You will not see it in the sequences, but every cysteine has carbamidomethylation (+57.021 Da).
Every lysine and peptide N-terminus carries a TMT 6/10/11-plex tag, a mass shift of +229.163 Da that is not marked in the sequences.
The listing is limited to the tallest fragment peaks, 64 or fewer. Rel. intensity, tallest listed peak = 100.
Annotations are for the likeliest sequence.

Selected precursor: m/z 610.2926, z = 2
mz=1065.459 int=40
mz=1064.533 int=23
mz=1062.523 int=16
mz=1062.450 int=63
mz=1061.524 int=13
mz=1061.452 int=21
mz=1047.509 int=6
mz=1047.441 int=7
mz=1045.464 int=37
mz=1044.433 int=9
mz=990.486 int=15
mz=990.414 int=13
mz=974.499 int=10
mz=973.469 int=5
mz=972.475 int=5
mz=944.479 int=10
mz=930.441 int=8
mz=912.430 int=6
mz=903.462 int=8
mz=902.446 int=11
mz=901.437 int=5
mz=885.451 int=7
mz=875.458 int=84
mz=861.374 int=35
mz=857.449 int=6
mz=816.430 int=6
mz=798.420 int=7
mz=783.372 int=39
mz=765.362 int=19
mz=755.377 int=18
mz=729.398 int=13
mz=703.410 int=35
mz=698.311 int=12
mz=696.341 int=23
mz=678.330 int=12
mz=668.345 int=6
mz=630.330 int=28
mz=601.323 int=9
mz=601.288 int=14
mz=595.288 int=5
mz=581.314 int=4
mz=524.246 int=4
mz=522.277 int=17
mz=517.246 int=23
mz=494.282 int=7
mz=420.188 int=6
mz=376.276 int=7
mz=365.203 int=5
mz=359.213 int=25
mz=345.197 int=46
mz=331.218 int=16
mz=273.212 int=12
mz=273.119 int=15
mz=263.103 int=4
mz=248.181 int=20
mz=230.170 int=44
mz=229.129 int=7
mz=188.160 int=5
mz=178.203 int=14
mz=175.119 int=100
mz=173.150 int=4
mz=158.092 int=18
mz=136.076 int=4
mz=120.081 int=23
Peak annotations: y1 +R = 175.119, y4 +SFD = 524.246, y6 +SS = 698.311, y7 +Y = 861.374, b1 +E = 359.213, b2 +Y = 522.277, b4 +SS = 696.341, b5 +S = 783.372, b6 +F = 930.441, b7 +D = 1045.464, y1-NH3 = 158.092, y2-NH3 = 273.119, y3-NH3 = 420.188, b4-H2O = 678.330, b5-H2O = 765.362, b6-H2O = 912.430, a1 = 331.218, a2 = 494.282, a3 = 581.314, a4 = 668.345, a5 = 755.377, a6 = 902.446, p-H2O(2+) = 601.288, Imm-F = 120.081, Imm-Y = 136.076, cleaved tag = 230.170
Proposed sequence: EYSSSFDR
Reliability: near certain
Lower-ranked matches: none close
Mods: only the fixed ones
Monoisotopic mass: 1218.5720 Da
Mass error: -1.1 ppm
Explained intensity: 46%
Cleavages seen: 6 of 7
Organism: Mus musculus
Order not fixed by the main ion series: none

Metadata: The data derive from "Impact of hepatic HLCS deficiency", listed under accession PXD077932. This one is from Mus musculus. Conditions of this sample: run type: fraction series; material: liver; genotype: Hlcs floxed; time: 24 h fasted; tmt mix: eGFP-injected control and iCre-injected Hlcs liver knockout; fraction: 9. Enzyme used for proteolysis: trypsin. Spectra were recorded on Orbitrap Fusion Lumos using HCD fragmentation.